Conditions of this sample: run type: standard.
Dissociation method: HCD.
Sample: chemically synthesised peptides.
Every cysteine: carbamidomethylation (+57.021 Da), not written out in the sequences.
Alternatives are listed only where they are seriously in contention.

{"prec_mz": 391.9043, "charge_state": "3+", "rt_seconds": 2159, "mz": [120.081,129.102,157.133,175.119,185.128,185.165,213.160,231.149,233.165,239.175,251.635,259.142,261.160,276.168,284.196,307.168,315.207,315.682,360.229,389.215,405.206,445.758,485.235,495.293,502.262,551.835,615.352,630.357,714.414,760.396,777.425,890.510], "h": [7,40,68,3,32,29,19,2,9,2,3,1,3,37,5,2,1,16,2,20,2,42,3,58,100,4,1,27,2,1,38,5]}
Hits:
  ALVLFKPETR [confident, 99%]
Molecular formula: C55H92N14O14 | Monoisotopic mass: 1172.6917 Da | Neutral mass: 1172.691 Da | Residues whose order the peaks leave open: none
Explained peaks:
175.119 → y1
276.168 → y2
405.206 → y3
502.262 → y4
251.635 → y4++
630.357 → y5
315.682 → y5++
777.425 → y6
389.215 → y6++
890.510 → y7
445.758 → y7++
495.293 → y8++
551.835 → y9++
185.128 → b2
284.196 → b3
259.142 → y2-NH3
485.235 → y4-NH3
307.168 → y5-NH3++
760.396 → y6-NH3
157.133 → a2
185.165 → LV-CO internal
213.160 → LV internal
233.165 → LF-CO internal
261.160 → LF internal
360.229 → VLF internal
120.081 → immonium F